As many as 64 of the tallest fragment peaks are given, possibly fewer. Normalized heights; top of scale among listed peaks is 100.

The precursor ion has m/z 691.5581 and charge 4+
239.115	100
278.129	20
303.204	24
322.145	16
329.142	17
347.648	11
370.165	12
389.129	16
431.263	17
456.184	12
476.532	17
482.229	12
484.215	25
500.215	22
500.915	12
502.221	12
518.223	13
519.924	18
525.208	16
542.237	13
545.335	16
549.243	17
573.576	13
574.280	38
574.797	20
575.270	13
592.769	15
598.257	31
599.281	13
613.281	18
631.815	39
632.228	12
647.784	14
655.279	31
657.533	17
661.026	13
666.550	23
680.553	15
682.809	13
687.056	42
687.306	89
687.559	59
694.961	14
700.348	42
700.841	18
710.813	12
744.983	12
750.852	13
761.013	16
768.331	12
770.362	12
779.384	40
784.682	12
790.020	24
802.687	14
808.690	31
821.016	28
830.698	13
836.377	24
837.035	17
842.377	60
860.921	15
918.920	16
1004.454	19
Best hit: THTGSGGGTGDDYGTHNTRGGGGMTGAVGK (90%)
Modifications: none
Molecular formula: C109H171N39O44S
Calculated monoisotopic mass: 2762.2063 Da
Mass error: -1.1 ppm
Backbone bonds with an ion: 14 of 29
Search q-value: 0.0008
Source protein: Dehydrin DHN3 (DHN, A0A1S2Z0P8)
Position in protein: 74-103
Measured neutral mass: 2762.203 Da
Stretches of unproven order: T1-H2, G4-S5, G10-D12, T18-T25, G26-A27, V28-K30
Ions assigned: 239.115 -> b2 | 303.204 -> y3 | 389.129 -> int TGDD | 431.263 -> y5 | 484.215 -> b5 | 500.915 -> y16^3 | 519.924 -> y17^3 | 574.280 -> y18^3 | 574.797 -> y13^2 | 598.257 -> b7 | 631.815 -> y14^2 | 655.279 -> b8 | 687.056 -> precursor-H2O^4 | 687.306 -> precursor-NH3^4 | 687.559 -> precursor-NH3^4 M+1 | 700.348 -> y15^2 | 779.384 -> y17^2 | 808.690 -> y27^3 | 821.016 -> b27^3 | 842.377 -> y28^3 | 860.921 -> y18^2 | 1004.454 -> y21^2

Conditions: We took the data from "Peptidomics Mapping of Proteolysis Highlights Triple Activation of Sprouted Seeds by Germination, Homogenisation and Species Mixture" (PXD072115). Instrument for these spectra: timsTOF Pro.